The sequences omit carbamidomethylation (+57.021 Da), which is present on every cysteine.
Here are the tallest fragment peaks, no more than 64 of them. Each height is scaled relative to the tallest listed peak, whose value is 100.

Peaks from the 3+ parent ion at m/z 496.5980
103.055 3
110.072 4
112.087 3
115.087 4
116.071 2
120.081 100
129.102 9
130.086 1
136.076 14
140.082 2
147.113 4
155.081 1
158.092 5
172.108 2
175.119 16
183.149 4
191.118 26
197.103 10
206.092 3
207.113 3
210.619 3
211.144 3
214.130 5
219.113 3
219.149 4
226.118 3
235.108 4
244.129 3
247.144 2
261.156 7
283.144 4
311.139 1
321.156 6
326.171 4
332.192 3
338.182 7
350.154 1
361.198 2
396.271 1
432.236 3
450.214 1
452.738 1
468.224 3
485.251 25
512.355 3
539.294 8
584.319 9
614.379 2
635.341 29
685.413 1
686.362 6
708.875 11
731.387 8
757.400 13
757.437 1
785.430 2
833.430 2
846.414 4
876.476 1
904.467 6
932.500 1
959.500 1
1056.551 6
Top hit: AFGRPLDFVFYR, 0.99
Mods: none
Formula: C73H102N18O16
Error: +0.0 ppm
Share of listed intensity explained: 77%
Bond coverage: 10 of 11
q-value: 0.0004
Species: Escherichia coli
Measured neutral mass: 1486.772 Da
Order not fixed by the main ion series: G3-R4
Ions assigned: imm F (120.081); y10²⁺ (635.341); a2 (191.118); y3 (485.251); y1 (175.119); imm Y (136.076); b7 (757.400); y11²⁺ (708.875); y4 (584.319); y5 (731.387); y2 (338.182); y8 (1056.551); b8 (904.467); y2-NH3 (321.156); internal GR (214.130); y1-NH3 (158.092); internal PL-CO (183.149); internal FY-CO (283.144); y6 (846.414); internal FV-CO (219.149); internal PLD (326.171); b2 (219.113); b4 (432.236); y3-NH3 (468.224); internal PL (211.144); imm R-NH3 (112.087); internal FGR (361.198); internal FV (247.144); b8²⁺ (452.738); y7 (959.500); internal FY (311.139); a8 (876.476)

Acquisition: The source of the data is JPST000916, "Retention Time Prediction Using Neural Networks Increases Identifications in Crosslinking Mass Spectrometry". Species of origin: Escherichia coli. Peptides were produced with trypsin as the protease. Instrument = Q Exactive.